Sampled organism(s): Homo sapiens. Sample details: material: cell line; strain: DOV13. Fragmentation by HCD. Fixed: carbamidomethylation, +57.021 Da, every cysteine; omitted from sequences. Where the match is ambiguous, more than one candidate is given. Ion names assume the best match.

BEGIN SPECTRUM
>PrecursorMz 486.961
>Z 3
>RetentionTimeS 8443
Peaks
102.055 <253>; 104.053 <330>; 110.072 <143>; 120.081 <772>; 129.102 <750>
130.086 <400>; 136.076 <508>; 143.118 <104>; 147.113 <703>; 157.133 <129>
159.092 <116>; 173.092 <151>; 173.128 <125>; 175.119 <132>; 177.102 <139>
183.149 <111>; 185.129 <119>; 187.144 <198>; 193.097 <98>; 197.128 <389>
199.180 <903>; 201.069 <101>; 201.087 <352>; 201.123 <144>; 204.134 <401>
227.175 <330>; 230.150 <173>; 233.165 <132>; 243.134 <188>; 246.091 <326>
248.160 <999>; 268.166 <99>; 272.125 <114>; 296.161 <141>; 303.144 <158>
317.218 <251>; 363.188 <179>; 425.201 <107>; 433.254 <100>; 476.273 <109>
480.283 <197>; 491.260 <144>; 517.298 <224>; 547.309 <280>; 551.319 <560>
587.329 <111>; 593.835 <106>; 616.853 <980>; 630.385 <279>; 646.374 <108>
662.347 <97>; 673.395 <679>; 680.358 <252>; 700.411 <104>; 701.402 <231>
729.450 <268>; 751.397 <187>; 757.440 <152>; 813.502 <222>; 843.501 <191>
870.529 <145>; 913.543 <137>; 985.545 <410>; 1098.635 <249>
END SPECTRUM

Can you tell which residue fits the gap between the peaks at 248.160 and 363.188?
The spacing comes out at 115.028. That corresponds to aspartate (D), residue mass 115.027.

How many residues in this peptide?
Residue count: 13.

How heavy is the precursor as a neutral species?
1457.861 Da; that is (m/z − 1.00728) times 3.

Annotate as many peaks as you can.
- 147.11: y_1
- 248.16: y_2
- 363.19: y_3
- 476.27: y_4
- 547.31: y_5
- 646.37: y_6
- 913.54: y_9
- 616.85: y_11(2+)
- 673.40: y_12(2+)
- 227.18: b_2
- 813.50: b_7
- 129.10: y_1-H2O
- 130.09: y_1-NH3
- 230.15: y_2-H2O
- 173.09: y_3-H2O(2+)
- 199.18: a_2
- 268.17: PVA internal
- 433.25: LYR internal
- 136.08: immonium Y

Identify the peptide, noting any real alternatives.
ILYRPVAVALDTK (0.99)